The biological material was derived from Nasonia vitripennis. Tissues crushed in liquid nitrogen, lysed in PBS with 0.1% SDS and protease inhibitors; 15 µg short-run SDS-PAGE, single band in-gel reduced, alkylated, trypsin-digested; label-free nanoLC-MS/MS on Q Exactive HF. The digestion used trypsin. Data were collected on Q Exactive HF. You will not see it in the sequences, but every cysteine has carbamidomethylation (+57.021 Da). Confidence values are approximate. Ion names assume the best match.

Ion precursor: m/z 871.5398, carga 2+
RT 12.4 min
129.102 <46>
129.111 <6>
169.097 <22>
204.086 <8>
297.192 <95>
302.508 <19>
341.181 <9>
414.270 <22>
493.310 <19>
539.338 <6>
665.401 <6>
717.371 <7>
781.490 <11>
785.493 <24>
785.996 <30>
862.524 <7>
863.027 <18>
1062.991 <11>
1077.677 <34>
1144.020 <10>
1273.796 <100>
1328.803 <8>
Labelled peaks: 414.270 (y4), 781.490 (y8), 1077.677 (y11 +PAK), 539.338 (y11++), 1273.796 (y13 +PV), 785.493 (y16++ +PAK), 341.181 (b4), 665.401 (b7 +KPV), 1328.803 (b14), 129.102 (y1-H2O), 862.524 (parent-H2O++), 863.027 (parent-NH3++), 169.097 (internal PA), 297.192 (internal PAK), 493.310 (internal PAKPV), 785.996 (y16++ isotope)
ID: ATPAKPVPAKPAAKPVAK
P(correct): 90%
PTMs: none
Formula: C81H140N22O20
Mass error: +2.1 ppm
Matched intensity: 88%
Bond coverage: 6 of 17
Protein's organism: Nasonia vitripennis